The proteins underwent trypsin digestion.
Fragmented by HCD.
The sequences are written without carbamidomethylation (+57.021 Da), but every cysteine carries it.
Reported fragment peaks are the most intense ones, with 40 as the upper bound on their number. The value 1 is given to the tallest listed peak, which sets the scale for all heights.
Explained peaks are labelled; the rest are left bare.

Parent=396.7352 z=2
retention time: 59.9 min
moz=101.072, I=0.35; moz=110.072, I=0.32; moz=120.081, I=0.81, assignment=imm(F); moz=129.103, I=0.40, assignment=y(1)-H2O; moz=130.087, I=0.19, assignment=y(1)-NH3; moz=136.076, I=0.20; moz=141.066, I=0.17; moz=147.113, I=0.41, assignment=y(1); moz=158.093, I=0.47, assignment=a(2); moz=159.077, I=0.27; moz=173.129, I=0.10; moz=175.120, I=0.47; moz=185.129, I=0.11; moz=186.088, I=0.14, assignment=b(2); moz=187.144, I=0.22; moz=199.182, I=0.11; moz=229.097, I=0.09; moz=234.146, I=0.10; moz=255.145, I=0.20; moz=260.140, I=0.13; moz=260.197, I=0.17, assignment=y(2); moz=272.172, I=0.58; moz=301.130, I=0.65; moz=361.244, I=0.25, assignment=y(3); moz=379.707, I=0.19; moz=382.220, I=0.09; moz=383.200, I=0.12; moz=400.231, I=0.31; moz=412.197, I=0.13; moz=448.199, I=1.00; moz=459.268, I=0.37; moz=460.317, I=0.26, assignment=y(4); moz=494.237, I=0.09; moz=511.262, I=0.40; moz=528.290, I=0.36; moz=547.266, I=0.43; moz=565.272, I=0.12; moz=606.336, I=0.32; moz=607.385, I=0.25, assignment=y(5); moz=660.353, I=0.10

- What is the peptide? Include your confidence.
  NAFVTLK
Confidence: secure

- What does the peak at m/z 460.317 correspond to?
  The signal at m/z 460.317 corresponds to y(4), namely the last 4 residues (VTLK), charge 1+.

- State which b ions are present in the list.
  b2.

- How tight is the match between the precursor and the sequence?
  +2.2 ppm, based on a calculated m/z of 396.7343.